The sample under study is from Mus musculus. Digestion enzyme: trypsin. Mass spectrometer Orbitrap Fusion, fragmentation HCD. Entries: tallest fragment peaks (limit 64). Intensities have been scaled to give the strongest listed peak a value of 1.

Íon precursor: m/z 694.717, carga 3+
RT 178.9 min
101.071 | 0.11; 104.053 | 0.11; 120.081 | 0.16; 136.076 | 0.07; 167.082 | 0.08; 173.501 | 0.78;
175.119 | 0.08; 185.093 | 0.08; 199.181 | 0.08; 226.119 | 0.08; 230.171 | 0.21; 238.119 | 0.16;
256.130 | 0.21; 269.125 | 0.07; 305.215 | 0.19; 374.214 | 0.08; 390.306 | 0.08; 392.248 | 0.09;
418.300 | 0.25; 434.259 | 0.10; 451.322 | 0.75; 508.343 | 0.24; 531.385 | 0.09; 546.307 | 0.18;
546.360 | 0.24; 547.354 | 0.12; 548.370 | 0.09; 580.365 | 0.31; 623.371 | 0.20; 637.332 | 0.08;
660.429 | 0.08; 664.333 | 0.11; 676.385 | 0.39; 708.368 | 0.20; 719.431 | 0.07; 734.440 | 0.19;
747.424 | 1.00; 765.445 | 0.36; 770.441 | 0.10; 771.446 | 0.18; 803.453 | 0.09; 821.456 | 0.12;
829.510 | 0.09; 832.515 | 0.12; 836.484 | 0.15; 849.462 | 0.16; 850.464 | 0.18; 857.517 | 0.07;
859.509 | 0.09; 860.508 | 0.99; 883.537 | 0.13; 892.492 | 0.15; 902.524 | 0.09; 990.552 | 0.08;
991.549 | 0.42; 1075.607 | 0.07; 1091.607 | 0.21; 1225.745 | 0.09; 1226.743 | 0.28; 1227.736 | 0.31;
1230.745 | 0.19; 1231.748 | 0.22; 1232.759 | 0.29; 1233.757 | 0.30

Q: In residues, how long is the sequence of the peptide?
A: 14 residues in total.

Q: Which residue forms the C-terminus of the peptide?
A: That is lysine (K).

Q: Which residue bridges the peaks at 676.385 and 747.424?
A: Observed difference: 71.039. Matching residue: alanine (A). Residue mass: 71.037.

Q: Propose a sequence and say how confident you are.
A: [TMTpro]-ELEALMPSAAGQEK[TMTpro] (99%)

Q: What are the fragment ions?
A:
451.322 → y(1)
580.365 → y(2)
765.445 → y(4)
836.484 → y(5)
1091.607 → y(8)
546.307 → y(8)++
434.259 → b(1)
676.385 → b(3)
747.424 → b(4)
860.508 → b(5)
991.549 → b(6)
719.431 → a(4)
832.515 → a(5)
238.119 → internal-PSA-H2O
256.130 → internal-PSA
101.071 → Q immonium
104.053 → M immonium
305.215 → whole tag

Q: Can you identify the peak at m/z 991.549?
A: m/z 991.549 = b(6); the first 6 residues (ELEALM), charge 1+.

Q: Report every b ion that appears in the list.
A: b1, b3, b4, b5 and b6.